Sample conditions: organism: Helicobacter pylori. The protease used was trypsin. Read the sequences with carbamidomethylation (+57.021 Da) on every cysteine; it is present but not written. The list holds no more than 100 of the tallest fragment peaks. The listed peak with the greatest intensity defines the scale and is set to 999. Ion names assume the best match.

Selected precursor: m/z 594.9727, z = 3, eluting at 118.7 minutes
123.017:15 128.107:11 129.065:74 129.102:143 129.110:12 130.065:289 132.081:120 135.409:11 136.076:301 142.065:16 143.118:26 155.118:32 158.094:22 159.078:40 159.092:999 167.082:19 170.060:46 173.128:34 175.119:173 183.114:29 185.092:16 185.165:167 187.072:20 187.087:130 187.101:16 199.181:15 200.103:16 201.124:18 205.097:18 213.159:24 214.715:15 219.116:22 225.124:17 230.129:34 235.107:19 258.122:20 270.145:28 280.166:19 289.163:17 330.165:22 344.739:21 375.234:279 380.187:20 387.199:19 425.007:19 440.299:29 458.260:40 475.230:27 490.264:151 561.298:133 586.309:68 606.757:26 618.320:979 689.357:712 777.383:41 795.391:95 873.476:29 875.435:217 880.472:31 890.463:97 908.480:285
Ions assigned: [(129.065, "internal AG"), (136.076, "immonium Y"), (158.094, "y1-17"), (159.092, "immonium W"), (173.128, "internal SL-28"), (175.119, "y1"), (183.114, "internal SL-18"), (187.072, "internal AD"), (200.103, "internal AGA"), (201.124, "internal SL"), (230.129, "internal WA-28"), (258.122, "internal WA"), (330.165, "internal SEL"), (375.234, "y3"), (458.260, "b4"), (490.264, "y4"), (561.298, "y5"), (618.320, "y6"), (689.357, "y7"), (777.383, "b7-18"), (795.391, "b7"), (875.435, "y8"), (880.472, "a8"), (890.463, "b8-18"), (908.480, "b8")]
Candidate sequences:
  KSELYSSLWAGADSLR (99%)
Monoisotopic mass: 1781.8948 Da
Precursor mass error: +0.8 ppm
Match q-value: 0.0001
Residues the ladder does not order: K1-L4, Y5-S7, S14-L15